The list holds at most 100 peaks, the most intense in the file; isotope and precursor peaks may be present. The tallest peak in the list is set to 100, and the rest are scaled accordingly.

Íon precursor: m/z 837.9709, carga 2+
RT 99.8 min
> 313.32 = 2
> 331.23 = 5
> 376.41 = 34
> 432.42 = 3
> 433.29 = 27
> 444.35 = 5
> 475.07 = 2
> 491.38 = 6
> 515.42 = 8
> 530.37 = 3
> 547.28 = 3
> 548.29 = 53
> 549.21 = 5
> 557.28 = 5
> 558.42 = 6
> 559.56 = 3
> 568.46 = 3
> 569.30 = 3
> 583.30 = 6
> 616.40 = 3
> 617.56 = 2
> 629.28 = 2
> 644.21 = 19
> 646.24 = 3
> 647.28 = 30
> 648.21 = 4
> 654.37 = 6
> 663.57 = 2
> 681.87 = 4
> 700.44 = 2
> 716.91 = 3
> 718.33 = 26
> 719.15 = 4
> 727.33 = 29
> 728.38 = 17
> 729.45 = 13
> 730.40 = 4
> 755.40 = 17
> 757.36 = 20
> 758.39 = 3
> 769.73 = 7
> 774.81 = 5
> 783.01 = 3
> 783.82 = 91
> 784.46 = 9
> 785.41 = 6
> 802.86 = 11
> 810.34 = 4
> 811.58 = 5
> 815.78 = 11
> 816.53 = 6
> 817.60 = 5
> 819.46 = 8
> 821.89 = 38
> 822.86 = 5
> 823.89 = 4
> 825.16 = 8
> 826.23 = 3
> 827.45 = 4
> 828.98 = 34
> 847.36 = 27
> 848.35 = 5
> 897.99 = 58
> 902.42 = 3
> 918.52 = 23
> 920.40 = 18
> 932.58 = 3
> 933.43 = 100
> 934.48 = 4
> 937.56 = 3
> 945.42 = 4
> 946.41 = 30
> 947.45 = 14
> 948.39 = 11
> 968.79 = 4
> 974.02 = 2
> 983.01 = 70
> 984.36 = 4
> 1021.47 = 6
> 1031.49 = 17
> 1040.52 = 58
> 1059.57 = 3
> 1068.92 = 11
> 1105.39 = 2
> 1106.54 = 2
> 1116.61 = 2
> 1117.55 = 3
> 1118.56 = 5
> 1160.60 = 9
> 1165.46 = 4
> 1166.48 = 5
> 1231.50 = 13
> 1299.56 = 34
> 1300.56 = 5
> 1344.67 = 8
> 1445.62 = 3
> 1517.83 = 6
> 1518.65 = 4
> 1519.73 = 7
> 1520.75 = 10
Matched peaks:
y1	376.41
y2	491.38
y3	654.37
y4	755.40
y5	918.52
y6	1031.49
y7	1160.60
y8	1231.50
y9	1344.67
b1	331.23
b2	444.35
b3	515.42
b4	644.21
b5	757.36
b6	920.40
b7	1021.47
b9	1299.56
b6-18	902.42
b8-18	1166.48
precursor-18^2+	828.98
b5 isotope	758.39
b9 isotope	1300.56
Call: [TMT6plex]-TLAELYTYDK[TMT6plex] (near certain, 99%)
Molecular formula: C72[13C]8H125N13[15N]2O23; Monoisotopic mass: 1673.9282 Da; Mass error: -0.6 ppm; Protein match: Vacuolar protein sorting-associated protein 41 homolog (Vps41, Q5KU39); Position in protein: 512-521; Protein's organism: Mus musculus; Order not shown by the fragments: none

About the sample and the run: This one is from Mus musculus. Protease for the digest: trypsin. Ions fragmented via CID. Fragments were measured at unit resolution, so match them within 0.5 m/z.